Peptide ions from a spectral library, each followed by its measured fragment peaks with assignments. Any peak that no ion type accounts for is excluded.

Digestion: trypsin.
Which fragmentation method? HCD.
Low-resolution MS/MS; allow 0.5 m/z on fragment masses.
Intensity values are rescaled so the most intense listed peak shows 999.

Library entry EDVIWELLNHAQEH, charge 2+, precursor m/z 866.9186
[
#1 156.1/540 <y1>
#2 159.1/370 <imm(W)>
#3 217.1/187 <a2>
#4 227.1/298 <b2-H2O>
#5 245.1/999 <b2>
#6 316.2/321 <a3>
#7 326.2/227 <b3-H2O>
#8 344.2/995 <b3>
#9 396.2/124 <y3-NH3>
#10 429.3/279 <a4>
#11 457.2/157 <b4>
#12 466.3/150 <y4-H2O>
#13 484.3/406 <y4>
#14 621.3/288 <y5>
#15 643.4/168 <b5>
#16 718.4/134 <y6-NH3>
#17 735.4/223 <y6>
#18 736.5/122 <y6 iso1>
#19 848.6/288 <y7>
#20 944.6/127 <y8-NH3>
#21 961.7/315 <y8>
#22 962.7/134 <y8 iso1>
#23 1090.8/161 <y9>
#24 1276.7/344 <y10>
]
How sure: 99%

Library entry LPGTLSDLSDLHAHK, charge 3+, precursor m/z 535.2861
[
#1 129.2/230 <y1-H2O>
#2 147.1/391 <y1>
#3 178.1/999 <y3^2+>
#4 183.1/251 <a2>
#5 266.2/239 <y2-H2O>
#6 284.2/363 <y2>
#7 351.2/117 <b4-H2O>
#8 355.3/260 <y3>
#9 369.3/185 <b4>
#10 474.3/166 <y4-H2O>
#11 492.3/238 <y4>
#12 605.5/225 <y5>
#13 720.5/143 <y6>
#14 807.6/575 <y7>
#15 808.5/254 <y7 iso1>
#16 920.7/231 <y8>
#17 921.7/135 <y8 iso1>
#18 1035.7/137 <y9>
#19 1122.8/296 <y10>
#20 1123.7/183 <y10 iso1>
#21 1235.8/123 <y11>
]
How sure: 99%